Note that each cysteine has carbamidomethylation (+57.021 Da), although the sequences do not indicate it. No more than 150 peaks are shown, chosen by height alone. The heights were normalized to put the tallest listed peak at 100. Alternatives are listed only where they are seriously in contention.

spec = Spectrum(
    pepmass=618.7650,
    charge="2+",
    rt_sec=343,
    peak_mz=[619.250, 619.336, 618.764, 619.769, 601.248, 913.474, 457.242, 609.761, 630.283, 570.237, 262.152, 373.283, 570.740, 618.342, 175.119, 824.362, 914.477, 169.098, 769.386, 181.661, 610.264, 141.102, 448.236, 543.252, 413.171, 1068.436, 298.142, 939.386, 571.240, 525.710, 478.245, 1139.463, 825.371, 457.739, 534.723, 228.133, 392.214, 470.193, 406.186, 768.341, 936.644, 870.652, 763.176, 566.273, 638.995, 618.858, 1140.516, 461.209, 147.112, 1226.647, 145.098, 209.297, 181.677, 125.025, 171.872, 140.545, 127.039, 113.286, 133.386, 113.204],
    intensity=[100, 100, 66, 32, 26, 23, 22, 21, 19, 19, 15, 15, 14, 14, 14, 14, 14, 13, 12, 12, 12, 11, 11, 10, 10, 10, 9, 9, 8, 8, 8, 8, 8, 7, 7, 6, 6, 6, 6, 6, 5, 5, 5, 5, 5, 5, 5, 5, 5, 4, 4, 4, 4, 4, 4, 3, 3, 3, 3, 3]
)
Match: PAEDGHSHACR (very high)
Elemental formula: C48H73N19O18S; Precursor error: +4.3 ppm; Explained intensity: 37%; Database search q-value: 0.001; From protein: Laminin subunit beta-2 (LAMB2, P55268); Location: 335-345; Taxon: Homo sapiens; Observed mass: 1235.515 Da; Order not shown by the fragments: A9-C10
Fragment ions:
m/z 175.119: y1+
m/z 406.186: y3+
m/z 543.252: y4+
m/z 630.283: y5+
m/z 824.362: y7+
m/z 939.386: y8+
m/z 1068.436: y9+
m/z 534.723: y9++
m/z 1139.463: y10+
m/z 570.237: y10++
m/z 169.098: b2+
m/z 298.142: b3+
m/z 413.171: b4+
m/z 470.193: b5+
m/z 525.710: y9-H2O++
m/z 141.102: a2+
m/z 609.761: parent-H2O++
m/z 618.764: parent++
m/z 570.740: y10++ isotope
m/z 571.240: y10++ 2nd isotope
m/z 610.264: parent-H2O++ isotope
m/z 825.371: y7+ isotope

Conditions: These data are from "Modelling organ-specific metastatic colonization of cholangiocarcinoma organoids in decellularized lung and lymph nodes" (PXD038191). Sample origin: Homo sapiens. Sample details: material: decellularized lung tissue. The proteins had been digested by trypsin. Fragmentation by HCD; spectra measured on Orbitrap Fusion Lumos.